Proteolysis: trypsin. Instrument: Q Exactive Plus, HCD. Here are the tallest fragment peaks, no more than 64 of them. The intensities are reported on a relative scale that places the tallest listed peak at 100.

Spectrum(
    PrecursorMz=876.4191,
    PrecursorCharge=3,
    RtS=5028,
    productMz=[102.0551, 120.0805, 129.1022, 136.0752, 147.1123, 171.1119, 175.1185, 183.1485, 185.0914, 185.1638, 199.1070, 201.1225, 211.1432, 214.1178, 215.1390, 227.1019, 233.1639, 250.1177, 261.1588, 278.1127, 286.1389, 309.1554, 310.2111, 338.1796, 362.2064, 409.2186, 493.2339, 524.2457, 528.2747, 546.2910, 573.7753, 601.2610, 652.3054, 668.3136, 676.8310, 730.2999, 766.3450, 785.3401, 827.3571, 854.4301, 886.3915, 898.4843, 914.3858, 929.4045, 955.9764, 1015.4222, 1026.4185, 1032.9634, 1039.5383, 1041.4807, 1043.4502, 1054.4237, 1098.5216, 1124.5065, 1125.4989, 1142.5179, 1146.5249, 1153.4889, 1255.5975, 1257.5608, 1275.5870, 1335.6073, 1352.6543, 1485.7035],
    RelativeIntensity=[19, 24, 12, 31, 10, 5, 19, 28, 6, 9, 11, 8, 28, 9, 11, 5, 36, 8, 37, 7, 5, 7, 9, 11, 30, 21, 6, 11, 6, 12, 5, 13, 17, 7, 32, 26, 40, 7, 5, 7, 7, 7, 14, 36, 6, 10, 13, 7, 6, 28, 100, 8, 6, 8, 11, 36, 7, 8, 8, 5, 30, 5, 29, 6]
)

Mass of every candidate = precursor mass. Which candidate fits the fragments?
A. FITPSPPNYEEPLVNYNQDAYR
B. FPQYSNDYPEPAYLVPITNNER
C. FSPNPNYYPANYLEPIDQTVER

FITPSPPNYEEPLVNYNQDAYR, option A. Compare the matched b and y ions: 19 for A, 2 for B and 1 for C.

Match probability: 99%
Annotated peaks:
175.1185  y1
338.1796  y2
409.2186  y3
524.2457  y4
652.3054  y5
766.3450  y6
929.4045  y7
1043.4502  y8
1142.5179  y9
1255.5975  y10
1352.6543  y11
676.8310  y11(2+)
1041.4807  y17(2+)
261.1588  b2
362.2064  b3
546.2910  b5
854.4301  b8
1275.5870  b11
1485.7035  b13
1026.4185  y8-NH3
1124.5065  y9-H2O
1125.4989  y9-NH3
668.3136  y11-NH3(2+)
1032.9634  y17-NH3(2+)
528.2747  b5-H2O
1257.5608  b11-H2O
233.1639  a2
171.1119  TP-CO internal
183.1485  PL-CO internal
185.0914  PS internal
199.1070  TP internal
211.1432  PL internal
214.1178  VN internal
215.1390  IT internal
227.1019  EP internal
250.1177  NY-CO internal
278.1127  NY internal
286.1389  TPS internal
309.1554  PPN internal
310.2111  PLV internal
601.2610  PPNYE internal
730.2999  PPNYEE internal
102.0551  Imm-E
120.0805  Imm-F
136.0752  Imm-Y